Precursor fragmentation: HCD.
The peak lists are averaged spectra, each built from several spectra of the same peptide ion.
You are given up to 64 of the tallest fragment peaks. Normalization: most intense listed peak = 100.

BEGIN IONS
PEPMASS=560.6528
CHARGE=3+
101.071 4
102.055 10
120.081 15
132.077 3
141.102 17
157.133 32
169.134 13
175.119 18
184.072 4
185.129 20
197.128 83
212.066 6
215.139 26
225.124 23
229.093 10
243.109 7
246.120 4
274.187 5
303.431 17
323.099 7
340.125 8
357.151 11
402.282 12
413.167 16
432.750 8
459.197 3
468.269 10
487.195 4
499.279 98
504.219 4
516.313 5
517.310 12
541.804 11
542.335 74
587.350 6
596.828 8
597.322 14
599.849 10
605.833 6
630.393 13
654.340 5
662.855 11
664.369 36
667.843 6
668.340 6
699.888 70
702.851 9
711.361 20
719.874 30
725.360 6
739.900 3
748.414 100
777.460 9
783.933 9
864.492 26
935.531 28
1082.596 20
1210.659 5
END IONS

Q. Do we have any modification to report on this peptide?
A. No, nothing to report.

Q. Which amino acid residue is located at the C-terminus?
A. Arginine (R)

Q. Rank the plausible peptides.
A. {"LAPAEDVRGALALVER": "confident"}

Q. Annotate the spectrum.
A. 175.119 [y1 +R]; 516.313 [y4 +LVE]; 587.350 [y5 +A]; 542.335 [y10^2+]; 599.849 [y11^2+ +D]; 664.369 [y12^2+ +E]; 699.888 [y13^2+ +A]; 748.414 [y14^2+ +P]; 499.279 [y14^3+]; 783.933 [y15^2+ +A]; 185.129 [b2 +LA]; 739.900 [y14-17^2+]; 157.133 [a2]; 413.167 [internal PAED]; 668.340 [internal PAEDVR]; 102.055 [E immonium]